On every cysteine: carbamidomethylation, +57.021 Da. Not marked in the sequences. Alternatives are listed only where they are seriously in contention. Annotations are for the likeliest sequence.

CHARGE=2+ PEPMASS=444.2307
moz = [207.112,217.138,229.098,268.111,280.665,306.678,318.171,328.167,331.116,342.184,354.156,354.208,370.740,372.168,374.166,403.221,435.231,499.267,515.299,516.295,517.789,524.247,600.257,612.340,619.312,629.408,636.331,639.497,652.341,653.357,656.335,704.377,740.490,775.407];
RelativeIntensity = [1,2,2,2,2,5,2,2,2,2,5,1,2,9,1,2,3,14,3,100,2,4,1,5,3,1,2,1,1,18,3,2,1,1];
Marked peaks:
- 516.30: y4
- 653.36: y5
- 499.27: y4-NH3
- 372.17: b3
- 354.16: b3-H2O
- 435.23: prec-H2O++
- 636.33: y5-NH3
- 342.18: internal PML
- 229.10: internal PM
- 207.11: a2
- 600.26: b5
Top candidate: SFHPMLR
Confidence: fairly high, 90%
Chemical formula: C40H62N12O9S
Calculated monoisotopic mass: 886.4483 Da
Precursor mass error: -1.7 ppm
Cleavages seen: 3 of 6
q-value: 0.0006
Protein: Nesprin-1 (SYNE1, Q8NF91)
Location: 8783-8789
Organism: Homo sapiens

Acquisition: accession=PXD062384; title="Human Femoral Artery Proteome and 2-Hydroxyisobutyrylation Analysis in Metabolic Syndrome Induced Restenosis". Origin (species): Homo sapiens. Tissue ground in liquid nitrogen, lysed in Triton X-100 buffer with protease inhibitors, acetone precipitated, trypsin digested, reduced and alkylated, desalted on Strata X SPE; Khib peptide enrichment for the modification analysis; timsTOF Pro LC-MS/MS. The enzyme used for digestion was trypsin. Measurements were performed with timsTOF Pro as the instrument. Fragment m/z values are singly charged equivalents where a charge could be assigned, and as recorded otherwise.